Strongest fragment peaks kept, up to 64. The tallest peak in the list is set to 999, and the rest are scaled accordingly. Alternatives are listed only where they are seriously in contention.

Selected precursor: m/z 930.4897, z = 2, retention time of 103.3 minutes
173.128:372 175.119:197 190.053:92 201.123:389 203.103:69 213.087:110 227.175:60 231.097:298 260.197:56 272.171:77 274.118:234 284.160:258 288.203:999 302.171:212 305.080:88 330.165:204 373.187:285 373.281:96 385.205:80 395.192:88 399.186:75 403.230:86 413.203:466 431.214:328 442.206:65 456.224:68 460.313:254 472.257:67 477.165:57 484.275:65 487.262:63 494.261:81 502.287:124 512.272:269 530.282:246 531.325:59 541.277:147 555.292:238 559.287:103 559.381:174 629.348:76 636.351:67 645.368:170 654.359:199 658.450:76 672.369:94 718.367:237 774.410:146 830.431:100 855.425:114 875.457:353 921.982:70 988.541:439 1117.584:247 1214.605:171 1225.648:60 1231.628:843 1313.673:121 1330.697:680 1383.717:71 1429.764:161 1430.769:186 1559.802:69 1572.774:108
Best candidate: SLTEVVNELTENKDLR, probability 0.99
Modifications: none
Monoisotopic mass: 1858.9636 Da
Mass error: +0.7 ppm
Cleavages seen: 14 of 15
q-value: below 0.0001
Protein: All-trans-retinol 13,14-reductase (retsat.2, A0A8C4HDT6)
Protein's organism: Dicentrarchus labrax
Observed mass: 1858.965 Da
Marked peaks: a2+ 173.128; y1+ 175.119; b2+ 201.123; int TE-CO 203.103; int TE-H2O 213.087; int TE 231.097; b3-H2O+ 284.160; y2+ 288.203; b3+ 302.171; int TEV 330.165; y3+ 403.230; b4-H2O+ 413.203; b4+ 431.214; a5+ 502.287; b5-H2O+ 512.272; b5+ 530.282; y4+ 531.325; b6+ 629.348; y5+ 645.368; y6+ 774.410; y14++ 830.431; y7+ 875.457; prec-NH3++ 921.982; y8+ 988.541; y9+ 1117.584; y10-NH3+ 1214.605; y10+ 1231.628; y11-NH3+ 1313.673; y11+ 1330.697; y12+ 1429.764; y12+ iso1 1430.769; b14+ 1572.774

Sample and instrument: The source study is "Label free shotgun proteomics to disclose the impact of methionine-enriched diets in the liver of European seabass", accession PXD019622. Species sampled: Dicentrarchus labrax. Conditions of this sample: material: liver; time: 85 days of feeding. The sample was digested using trypsin. MS instrument: Q Exactive.